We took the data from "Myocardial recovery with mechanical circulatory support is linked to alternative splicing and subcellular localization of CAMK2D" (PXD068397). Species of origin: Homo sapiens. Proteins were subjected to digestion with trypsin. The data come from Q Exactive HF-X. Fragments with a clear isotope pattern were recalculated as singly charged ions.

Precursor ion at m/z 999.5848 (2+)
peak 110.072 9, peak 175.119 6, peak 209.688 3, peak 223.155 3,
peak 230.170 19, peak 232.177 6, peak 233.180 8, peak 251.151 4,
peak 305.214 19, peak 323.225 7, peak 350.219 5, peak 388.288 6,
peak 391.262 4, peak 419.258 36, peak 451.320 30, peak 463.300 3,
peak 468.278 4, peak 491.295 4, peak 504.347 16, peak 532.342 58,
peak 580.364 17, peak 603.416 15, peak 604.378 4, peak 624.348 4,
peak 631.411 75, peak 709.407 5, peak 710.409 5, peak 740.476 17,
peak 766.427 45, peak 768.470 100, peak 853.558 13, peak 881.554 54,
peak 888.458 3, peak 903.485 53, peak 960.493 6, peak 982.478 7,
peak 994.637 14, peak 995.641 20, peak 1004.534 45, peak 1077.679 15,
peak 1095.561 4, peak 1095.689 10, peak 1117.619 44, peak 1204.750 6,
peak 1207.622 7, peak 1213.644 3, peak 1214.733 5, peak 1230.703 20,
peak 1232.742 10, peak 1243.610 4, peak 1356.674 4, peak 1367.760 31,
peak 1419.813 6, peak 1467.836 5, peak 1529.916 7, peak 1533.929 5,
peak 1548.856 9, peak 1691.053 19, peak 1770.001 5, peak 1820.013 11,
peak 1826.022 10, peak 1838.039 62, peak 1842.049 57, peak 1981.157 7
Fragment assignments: 451.320 y_1 +K[TMTpro], 580.364 y_2 +E, 709.407 y_3 +E, 766.427 y_4 +G, 903.485 y_5 +H, 1004.534 y_6 +T, 1117.619 y_7 +I, 1230.703 y_8 +I, 1367.760 y_9 +H, 419.258 b_1 +[TMTpro]-N, 532.342 b_2 +L, 631.411 b_3 +V, 768.470 b_4 +H, 881.554 b_5 +I, 994.637 b_6 +I, 1095.689 b_7 +T, 1232.742 b_8 +H, 1077.679 b_7-H2O, 1214.733 b_8-H2O, 391.262 a_1, 504.347 a_2, 603.416 a_3, 740.476 a_4, 853.558 a_5, 1204.750 a_8, 223.155 int HI-CO, 251.151 int HI, 350.219 int LVH, 463.300 int LVHI, 110.072 imm. H, 305.214 intact tag
Peptide call: [TMTpro]-NLVHIITHGEEK[TMTpro]
How sure: 0.99
Other contenders: -
Modified residues: a TMTpro tag on the N-terminus and a TMTpro tag on K12
Formula: C77[13C]14H150N20[15N]4O25
Calculated monoisotopic mass: 1997.1555 Da
Precursor error: -0.2 ppm
Share of listed intensity explained: 70%
Cleavages seen: 11 of 11
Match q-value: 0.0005
From protein: Myosin regulatory light chain 2, ventricular/cardiac muscle isoform (MYL2, P10916)
Position in protein: 154-165
Species: Homo sapiens
Observed mass: 1997.155 Da
Residues whose order the peaks leave open: none